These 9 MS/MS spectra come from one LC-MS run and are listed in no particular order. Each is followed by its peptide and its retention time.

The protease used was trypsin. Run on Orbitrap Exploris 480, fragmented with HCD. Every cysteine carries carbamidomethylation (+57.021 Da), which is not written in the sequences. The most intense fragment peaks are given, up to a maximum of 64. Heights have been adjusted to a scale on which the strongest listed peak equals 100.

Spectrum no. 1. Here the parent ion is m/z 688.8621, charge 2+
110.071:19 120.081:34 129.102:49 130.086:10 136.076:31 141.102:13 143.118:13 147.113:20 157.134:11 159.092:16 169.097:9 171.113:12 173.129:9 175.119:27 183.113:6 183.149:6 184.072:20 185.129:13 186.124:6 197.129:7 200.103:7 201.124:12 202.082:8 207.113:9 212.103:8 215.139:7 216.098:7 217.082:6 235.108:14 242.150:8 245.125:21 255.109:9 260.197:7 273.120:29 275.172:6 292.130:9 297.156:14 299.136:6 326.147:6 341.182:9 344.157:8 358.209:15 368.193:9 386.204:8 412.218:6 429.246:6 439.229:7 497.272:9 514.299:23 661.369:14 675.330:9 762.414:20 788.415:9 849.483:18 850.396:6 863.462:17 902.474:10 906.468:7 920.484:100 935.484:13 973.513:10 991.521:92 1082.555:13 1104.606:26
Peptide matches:
  GSGALAGTTFPLER, 99%
Peak identities:
Imm-F 120.081
int(AL-CO) 157.134
y1 175.119
b3-H2O 184.072
int(AL) 185.129
b3 202.082
int(SGA) 216.098
int(GAL) 242.150
a4 245.125
b4-H2O 255.109
b4 273.120
a5 358.209
b5-H2O 368.193
b5 386.204
b6-H2O 439.229
y4-NH3 497.272
y4 514.299
y5 661.369
y6 762.414
y7 863.462
y8-H2O 902.474
y8 920.484
y9-H2O 973.513
y9 991.521
y10 1104.606
tR = 59.1 min

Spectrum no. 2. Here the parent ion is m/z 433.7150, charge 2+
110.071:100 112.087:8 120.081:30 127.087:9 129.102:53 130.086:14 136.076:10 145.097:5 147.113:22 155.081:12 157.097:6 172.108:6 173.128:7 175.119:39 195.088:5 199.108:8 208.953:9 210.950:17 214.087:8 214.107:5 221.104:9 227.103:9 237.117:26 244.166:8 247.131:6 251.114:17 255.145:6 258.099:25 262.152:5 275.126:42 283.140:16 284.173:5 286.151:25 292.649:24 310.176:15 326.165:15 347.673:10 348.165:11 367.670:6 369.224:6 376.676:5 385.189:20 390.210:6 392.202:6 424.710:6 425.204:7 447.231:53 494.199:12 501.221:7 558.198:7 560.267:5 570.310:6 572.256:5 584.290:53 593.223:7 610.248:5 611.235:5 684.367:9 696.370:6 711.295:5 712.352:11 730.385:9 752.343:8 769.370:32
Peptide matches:
  PGQHGQSR, 99%
Peak identities:
Imm-H 110.071
Imm-R-NH3 112.087
a2 127.087
b2 155.081
y1 175.119
int(HG) 195.088
a3 255.145
y2 262.152
b3 283.140
y5²⁺ 292.649
y6-H2O²⁺ 347.673
y6-NH3²⁺ 348.165
y7-NH3²⁺ 376.676
y7²⁺ 385.189
y3 390.210
precursor-H2O²⁺ 424.710
precursor-NH3²⁺ 425.204
y4 447.231
y5 584.290
y6 712.352
y7-NH3 752.343
y7 769.370
tR = 28.3 min

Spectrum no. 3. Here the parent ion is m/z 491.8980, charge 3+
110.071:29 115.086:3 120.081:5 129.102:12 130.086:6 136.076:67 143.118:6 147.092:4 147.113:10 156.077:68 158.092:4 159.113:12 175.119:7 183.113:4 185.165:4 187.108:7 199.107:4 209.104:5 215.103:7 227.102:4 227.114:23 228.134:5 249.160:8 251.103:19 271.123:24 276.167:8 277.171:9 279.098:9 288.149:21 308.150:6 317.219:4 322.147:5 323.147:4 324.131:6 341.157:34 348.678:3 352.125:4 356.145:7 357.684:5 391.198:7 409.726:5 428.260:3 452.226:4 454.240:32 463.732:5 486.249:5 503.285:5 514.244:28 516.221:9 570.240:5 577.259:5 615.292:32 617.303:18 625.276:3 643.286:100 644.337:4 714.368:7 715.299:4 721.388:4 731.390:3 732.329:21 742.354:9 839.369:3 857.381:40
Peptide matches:
  MRPEEVDYINAH, 99%
Peak identities:
Imm-H 110.071
Imm-Y 136.076
y1 156.077
int(VD-CO) 187.108
int(PE-CO) 199.107
y2-H2O 209.104
int(VD) 215.103
int(PE) 227.102
y2 227.114
int(IN) 228.134
int(DY-CO) 251.103
b2-NH3 271.123
int(DY) 279.098
b2 288.149
b5²⁺ 322.147
y3-H2O 323.147
y3-NH3 324.131
y3 341.157
int(PEE) 356.145
int(YIN) 391.198
y4 454.240
a4 486.249
b4 514.244
int(PEEVD) 570.240
a5 615.292
y5 617.303
b5-H2O 625.276
b5 643.286
y6-NH3 715.299
y6 732.329
b6 742.354
b7-H2O 839.369
b7 857.381
tR = 48.8 min

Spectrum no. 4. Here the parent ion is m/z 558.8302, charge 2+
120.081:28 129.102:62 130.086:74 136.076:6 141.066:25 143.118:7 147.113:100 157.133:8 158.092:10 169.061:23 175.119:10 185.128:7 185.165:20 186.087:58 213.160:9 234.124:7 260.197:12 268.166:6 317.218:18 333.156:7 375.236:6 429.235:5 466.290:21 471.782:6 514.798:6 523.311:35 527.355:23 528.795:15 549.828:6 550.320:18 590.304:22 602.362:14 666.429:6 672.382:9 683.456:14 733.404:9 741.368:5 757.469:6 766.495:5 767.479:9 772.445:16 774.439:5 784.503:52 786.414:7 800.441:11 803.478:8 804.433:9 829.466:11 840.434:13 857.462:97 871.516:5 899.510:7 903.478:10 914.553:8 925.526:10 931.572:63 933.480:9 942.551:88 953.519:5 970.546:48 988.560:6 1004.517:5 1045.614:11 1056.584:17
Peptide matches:
  ANFTRPLGIK, 99%
Peak identities:
Imm-F 120.081
y1-H2O 129.102
y1-NH3 130.086
y1 147.113
a2 158.092
b2-NH3 169.061
b2 186.087
y2 260.197
int(PLG) 268.166
y3 317.218
b3 333.156
b8²⁺ 429.235
y8²⁺ 466.290
y9-NH3²⁺ 514.798
y9²⁺ 523.311
y5 527.355
precursor-H2O²⁺ 549.828
precursor-NH3²⁺ 550.320
b5 590.304
y6-NH3 666.429
y6 683.456
y7-H2O 766.495
y7-NH3 767.479
a7 772.445
y7 784.503
b7 800.441
a8 829.466
b8-NH3 840.434
b8 857.462
y8-NH3 914.553
y8 931.572
a9 942.551
b9-NH3 953.519
b9 970.546
y9 1045.614
tR = 54.3 min

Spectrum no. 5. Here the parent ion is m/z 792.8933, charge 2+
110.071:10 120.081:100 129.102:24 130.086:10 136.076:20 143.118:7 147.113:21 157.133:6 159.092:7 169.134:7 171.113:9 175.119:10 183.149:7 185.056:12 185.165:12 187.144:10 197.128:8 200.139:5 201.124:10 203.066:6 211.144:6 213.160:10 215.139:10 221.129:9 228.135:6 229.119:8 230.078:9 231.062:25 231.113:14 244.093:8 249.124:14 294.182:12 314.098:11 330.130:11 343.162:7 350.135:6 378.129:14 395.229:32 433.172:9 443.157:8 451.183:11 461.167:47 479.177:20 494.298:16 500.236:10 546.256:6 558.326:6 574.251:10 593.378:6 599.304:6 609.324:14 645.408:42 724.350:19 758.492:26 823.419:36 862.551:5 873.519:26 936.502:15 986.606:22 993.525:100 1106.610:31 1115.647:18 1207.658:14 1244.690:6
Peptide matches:
  N[Deamidated]DFTIGIVDDVTFK, 98%
Peak identities:
Imm-F 120.081
y1-H2O 129.102
y1-NH3 130.086
int(IG-CO) 143.118
y1 147.113
int(IG) 171.113
int(IV-CO) 185.165
int(TI-CO) 187.144
int(TI-H2O) 197.128
int(VT) 201.124
a2 203.066
int(IV) 213.160
int(TI) 215.139
int(FT-CO) 221.129
b2 231.062
int(FT-H2O) 231.113
int(FT) 249.124
y2 294.182
int(VDD) 330.130
a3 350.135
b3 378.129
y3 395.229
a4 451.183
b4-H2O 461.167
b4 479.177
y4 494.298
b5-H2O 574.251
y5 609.324
y6 724.350
y7 823.419
y8 936.502
y9 993.525
y10 1106.610
y11 1207.658
tR = 73.9 min

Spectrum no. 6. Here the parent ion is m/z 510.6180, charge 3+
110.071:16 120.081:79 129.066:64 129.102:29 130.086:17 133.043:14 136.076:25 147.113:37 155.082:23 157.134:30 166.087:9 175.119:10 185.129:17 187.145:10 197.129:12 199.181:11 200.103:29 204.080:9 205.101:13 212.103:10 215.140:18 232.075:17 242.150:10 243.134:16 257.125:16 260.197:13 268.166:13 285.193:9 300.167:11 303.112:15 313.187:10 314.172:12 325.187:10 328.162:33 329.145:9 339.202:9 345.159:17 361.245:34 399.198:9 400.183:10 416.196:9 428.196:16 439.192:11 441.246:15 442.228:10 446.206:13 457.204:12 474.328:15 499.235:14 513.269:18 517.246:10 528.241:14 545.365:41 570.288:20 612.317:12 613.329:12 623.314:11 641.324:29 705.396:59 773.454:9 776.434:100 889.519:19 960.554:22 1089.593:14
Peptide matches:
  GAAGAIEAIACALTIK, 99%
Peak identities:
b2 129.066
y1-H2O 129.102
y1-NH3 130.086
Imm-C(cam) 133.043
y1 147.113
int(AI-CO) 157.134
int(AI) 185.129
int(LT-CO) 187.145
int(LT-H2O) 197.129
b3 200.103
int(AC-CO) 204.080
int(LT) 215.140
int(AC) 232.075
int(GAI) 242.150
int(IE) 243.134
b4 257.125
y2 260.197
a5 300.167
int(ACA) 303.112
int(AGAI) 313.187
int(AIE) 314.172
b5 328.162
int(IAC) 345.159
y3 361.245
int(AIAC) 416.196
b6 441.246
int(CALT) 446.206
y4 474.328
y5 545.365
b7 570.288
a8 613.329
b8-H2O 623.314
b8 641.324
y6 705.396
y7 776.434
y8 889.519
y9 960.554
y10 1089.593
tR = 74.6 min

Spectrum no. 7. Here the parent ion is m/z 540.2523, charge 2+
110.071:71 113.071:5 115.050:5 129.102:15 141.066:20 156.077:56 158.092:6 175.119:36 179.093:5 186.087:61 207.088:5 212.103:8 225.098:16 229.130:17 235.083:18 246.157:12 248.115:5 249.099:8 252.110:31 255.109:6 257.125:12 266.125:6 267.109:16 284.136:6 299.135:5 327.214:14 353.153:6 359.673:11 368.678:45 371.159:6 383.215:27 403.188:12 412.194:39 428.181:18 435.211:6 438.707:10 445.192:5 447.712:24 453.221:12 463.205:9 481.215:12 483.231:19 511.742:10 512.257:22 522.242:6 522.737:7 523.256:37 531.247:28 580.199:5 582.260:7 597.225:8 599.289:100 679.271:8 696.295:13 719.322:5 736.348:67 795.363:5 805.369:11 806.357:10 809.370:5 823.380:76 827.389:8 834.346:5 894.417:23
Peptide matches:
  GGAASHSEHAR, 99%
Peak identities:
Imm-H 110.071
b2 115.050
a3 158.092
y1 175.119
b3 186.087
int(SH-H2O) 207.088
int(SH) 225.098
y2-NH3 229.130
y2 246.157
int(EH-H2O) 249.099
b4 257.125
int(EH) 267.109
y6-H2O²⁺ 359.673
y6²⁺ 368.678
y3 383.215
y7-H2O²⁺ 403.188
y7²⁺ 412.194
y8-H2O²⁺ 438.707
y8²⁺ 447.712
a6 453.221
b6-H2O 463.205
b6 481.215
y9²⁺ 483.231
y10²⁺ 511.742
y4 512.257
precursor-H2O²⁺ 531.247
y5-NH3 582.260
y5 599.289
y6-NH3 719.322
y6 736.348
y7-H2O 805.369
y7-NH3 806.357
y7 823.380
b9 834.346
y8 894.417
tR = 30.4 min

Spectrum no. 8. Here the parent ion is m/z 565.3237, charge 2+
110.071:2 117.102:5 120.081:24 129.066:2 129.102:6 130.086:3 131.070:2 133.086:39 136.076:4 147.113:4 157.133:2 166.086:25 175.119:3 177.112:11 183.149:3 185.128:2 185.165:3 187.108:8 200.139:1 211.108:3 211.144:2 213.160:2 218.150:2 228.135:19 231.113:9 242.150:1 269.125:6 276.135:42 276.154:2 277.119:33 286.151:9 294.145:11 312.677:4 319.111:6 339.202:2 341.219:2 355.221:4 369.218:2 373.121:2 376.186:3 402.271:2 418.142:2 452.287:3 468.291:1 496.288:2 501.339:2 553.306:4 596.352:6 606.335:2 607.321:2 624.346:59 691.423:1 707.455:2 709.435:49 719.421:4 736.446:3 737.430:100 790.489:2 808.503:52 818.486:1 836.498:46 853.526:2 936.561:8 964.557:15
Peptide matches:
  ERPIGAIVQF, 99%
Peak identities:
Imm-F 120.081
int(GA) 129.066
int(AI-CO) 157.133
y1 166.086
int(PI-CO) 183.149
int(AI) 185.128
int(IV-CO) 185.165
int(VQ-CO) 200.139
int(PI) 211.144
int(IV) 213.160
int(VQ) 228.135
int(IGA) 242.150
b2-NH3 269.125
y2-H2O 276.135
y2-NH3 277.119
b2 286.151
y2 294.145
b6²⁺ 312.677
int(PIGA) 339.202
int(IVQ) 341.219
b7²⁺ 369.218
y3-NH3 376.186
int(PIGAI) 452.287
a4 468.291
b4 496.288
b5 553.306
a6 596.352
b6-H2O 606.335
b6-NH3 607.321
b6 624.346
a7 709.435
b7-H2O 719.421
b7 737.430
a8 808.503
b8-H2O 818.486
b8 836.498
a9 936.561
b9 964.557
tR = 62.9 min

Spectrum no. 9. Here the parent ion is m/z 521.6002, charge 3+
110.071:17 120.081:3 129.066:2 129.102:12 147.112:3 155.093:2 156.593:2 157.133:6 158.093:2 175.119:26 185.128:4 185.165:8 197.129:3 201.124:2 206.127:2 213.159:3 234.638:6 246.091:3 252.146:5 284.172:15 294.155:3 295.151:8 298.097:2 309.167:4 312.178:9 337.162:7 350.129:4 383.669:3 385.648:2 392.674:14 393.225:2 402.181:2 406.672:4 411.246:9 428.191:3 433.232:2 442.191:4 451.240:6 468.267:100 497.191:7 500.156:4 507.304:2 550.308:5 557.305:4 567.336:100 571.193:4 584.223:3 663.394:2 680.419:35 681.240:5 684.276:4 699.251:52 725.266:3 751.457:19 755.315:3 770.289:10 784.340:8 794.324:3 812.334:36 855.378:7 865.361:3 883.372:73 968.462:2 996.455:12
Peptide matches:
  GAAHCSDIAIVGVHR, 99%
Peak identities:
Imm-H 110.071
b2 129.066
y2²⁺ 156.593
int(IA-CO) 157.133
y1-NH3 158.093
y1 175.119
int(IA) 185.128
int(IV-CO) 185.165
y3²⁺ 206.127
int(IV) 213.159
y4²⁺ 234.638
y5²⁺ 284.172
int(GVH) 294.155
y2-NH3 295.151
int(HC) 298.097
a4 309.167
y2 312.178
b4 337.162
b7²⁺ 350.129
int(VGVH) 393.225
b8²⁺ 406.672
y3 411.246
b9²⁺ 442.191
y4-NH3 451.240
y4 468.267
b5 497.191
int(HCSD) 500.156
y5-NH3 550.308
y5 567.336
b6 584.223
y6-NH3 663.394
y6 680.419
b7-H2O 681.240
b7 699.251
y7 751.457
a8 784.340
b8-H2O 794.324
b8 812.334
a9 855.378
b9-H2O 865.361
b9 883.372
a10 968.462
b10 996.455
tR = 45.8 min